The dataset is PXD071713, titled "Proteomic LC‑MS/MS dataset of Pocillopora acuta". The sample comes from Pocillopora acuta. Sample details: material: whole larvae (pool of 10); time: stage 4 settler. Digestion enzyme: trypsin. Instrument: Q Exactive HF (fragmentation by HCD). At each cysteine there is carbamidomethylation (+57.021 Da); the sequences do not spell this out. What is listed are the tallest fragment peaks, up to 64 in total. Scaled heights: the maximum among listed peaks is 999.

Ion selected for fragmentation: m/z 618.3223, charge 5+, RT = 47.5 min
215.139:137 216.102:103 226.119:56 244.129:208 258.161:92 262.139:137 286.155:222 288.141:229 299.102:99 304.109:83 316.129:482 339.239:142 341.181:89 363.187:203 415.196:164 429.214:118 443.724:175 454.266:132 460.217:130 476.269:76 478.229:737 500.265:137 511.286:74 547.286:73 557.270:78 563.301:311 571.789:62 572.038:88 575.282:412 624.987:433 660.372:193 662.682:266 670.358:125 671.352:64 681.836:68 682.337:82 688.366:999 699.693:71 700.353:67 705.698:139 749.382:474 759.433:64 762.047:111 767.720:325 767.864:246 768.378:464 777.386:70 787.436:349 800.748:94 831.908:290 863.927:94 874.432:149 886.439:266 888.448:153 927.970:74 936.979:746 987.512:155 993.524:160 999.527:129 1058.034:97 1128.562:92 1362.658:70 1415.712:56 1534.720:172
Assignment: KDSFPLVWELPLKGDSFELHWSITDK 99%
Calculated mass: 3086.5753 Da
Explained intensity: 84%
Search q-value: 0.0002
Stretches of unproven order: K1-D2, S3-F4, G14-D15, S16-F17, D25-K26
Fragment matches:
internal-IT 215.139
b2-H2O 226.119
b2 244.129
internal-VW-CO 258.161
y2 262.139
internal-VW 286.155
b5++ 288.141
internal-WE 316.129
internal-PLK 339.239
y3 363.187
internal-VWE 415.196
internal-WEL 429.214
y7++ 443.724
b4-H2O 460.217
y4 476.269
b4 478.229
y8++ 500.265
internal-PLKGD 511.286
a5 547.286
b5-H2O 557.270
y5 563.301
b5 575.282
y16+++ 624.987
a6 660.372
y17+++ 662.682
b6-H2O 670.358
y11++ 681.836
y11++ M+1 682.337
b6 688.366
y18+++ 705.698
y6 749.382
y19+++ 767.720
y13++ 767.864
b7 787.436
y20+++ 800.748
y14++ 831.908
y7 886.439
y15++ 888.448
y16-H2O++ 927.970
y16++ 936.979
y17++ 993.524
y8 999.527
y18++ 1058.034
y9 1128.562
y11 1362.658
y13 1534.720